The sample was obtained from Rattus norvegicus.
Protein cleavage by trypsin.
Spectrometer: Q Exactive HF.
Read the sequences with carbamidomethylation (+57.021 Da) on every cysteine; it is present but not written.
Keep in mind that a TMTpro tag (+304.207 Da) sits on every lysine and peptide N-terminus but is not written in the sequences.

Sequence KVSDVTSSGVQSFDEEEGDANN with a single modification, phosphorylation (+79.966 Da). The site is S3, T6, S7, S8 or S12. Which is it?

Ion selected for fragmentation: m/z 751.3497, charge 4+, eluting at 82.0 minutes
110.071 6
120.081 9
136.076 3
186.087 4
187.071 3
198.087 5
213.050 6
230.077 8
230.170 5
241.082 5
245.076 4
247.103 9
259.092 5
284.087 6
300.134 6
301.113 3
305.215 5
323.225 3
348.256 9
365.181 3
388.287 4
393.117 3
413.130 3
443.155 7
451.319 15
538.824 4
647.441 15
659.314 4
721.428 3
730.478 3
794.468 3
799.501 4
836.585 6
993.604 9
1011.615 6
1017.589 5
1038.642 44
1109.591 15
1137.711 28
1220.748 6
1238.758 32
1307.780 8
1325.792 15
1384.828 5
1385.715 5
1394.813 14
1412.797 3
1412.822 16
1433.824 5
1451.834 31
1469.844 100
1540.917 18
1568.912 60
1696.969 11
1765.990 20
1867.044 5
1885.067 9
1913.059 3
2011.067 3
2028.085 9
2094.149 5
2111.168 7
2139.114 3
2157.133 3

The assignment to S12 agrees with b8 at 1412.822, b9 at 1469.844 and b10 at 1568.912, while the assignment to S8 does not. Checked against b8 at 1412.822, b9 at 1469.844 and b10 at 1568.912: S12 fits, no fit for S7. Compatible with b6 at 1238.758, b9 at 1469.844 and b10 at 1568.912: S12. Not compatible: T6. Modification site S12, peptide KVSDVTSSGVQS(ph)FDEEEGDANN.

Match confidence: 0.99
What each peak is:
247.103  y2
836.585  b2
1038.642  b4
1137.711  b5
1238.758  b6
1325.792  b7
1412.822  b8
1469.844  b9
1568.912  b10
1696.969  b11
230.077  y2-17
301.113  y3-17
1220.748  b6-18
1307.780  b7-18
1394.813  b8-18
1451.834  b9-18
1765.990  b12-98
1913.059  b13-98
2028.085  b14-98
2157.133  b15-98
1384.828  a8
1540.917  a10
186.087  AN internal
187.071  EG internal
241.082  EE-18 internal
245.076  DE internal
259.092  EE internal
120.081  imm(F)
305.215  cleaved tag